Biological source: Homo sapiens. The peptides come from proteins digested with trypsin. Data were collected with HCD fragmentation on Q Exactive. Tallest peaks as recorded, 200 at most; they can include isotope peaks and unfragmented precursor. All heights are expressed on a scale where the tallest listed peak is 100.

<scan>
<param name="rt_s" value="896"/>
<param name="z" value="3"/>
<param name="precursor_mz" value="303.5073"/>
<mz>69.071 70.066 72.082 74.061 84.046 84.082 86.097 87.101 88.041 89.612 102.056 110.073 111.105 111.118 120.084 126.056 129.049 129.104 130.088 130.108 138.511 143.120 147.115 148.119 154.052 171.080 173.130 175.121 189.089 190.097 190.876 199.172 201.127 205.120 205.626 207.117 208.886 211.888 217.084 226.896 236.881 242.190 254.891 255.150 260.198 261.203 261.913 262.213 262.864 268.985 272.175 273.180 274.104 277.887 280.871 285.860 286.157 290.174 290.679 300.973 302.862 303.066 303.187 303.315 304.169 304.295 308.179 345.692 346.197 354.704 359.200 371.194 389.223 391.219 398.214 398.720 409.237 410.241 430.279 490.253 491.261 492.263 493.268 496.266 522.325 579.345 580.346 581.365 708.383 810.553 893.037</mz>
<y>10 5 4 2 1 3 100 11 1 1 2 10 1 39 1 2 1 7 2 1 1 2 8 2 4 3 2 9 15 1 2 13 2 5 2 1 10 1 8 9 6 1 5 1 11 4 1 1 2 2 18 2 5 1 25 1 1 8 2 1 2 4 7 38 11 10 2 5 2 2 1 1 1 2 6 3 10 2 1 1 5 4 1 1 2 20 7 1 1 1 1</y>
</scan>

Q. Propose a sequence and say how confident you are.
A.
1. ISEGLHPR	very strong

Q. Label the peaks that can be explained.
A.
Imm-L/I	86.10
y5	579.35
y2	272.18
internal SE-CO	189.09
Imm-L/I 13C	87.10
y3	409.24
Imm-H	110.07
y1	175.12
internal SE	217.08
y5++	290.17
y5 13C	580.35
y7++	398.21
internal SEG	274.10
y6-H2O++	345.69
Imm-P	70.07
y3++	205.12
b2	201.13
Imm-E	102.06
y6-H2O++ 13C	346.20
a2	173.13
y2 13C	273.18
y4	522.33
y3 13C	410.24
y6++	354.70
y2-NH3	255.15
y6	708.38
Imm-E-H2O	84.05

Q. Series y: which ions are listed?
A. y1, y2, y3, y4, y5, y6 and y7.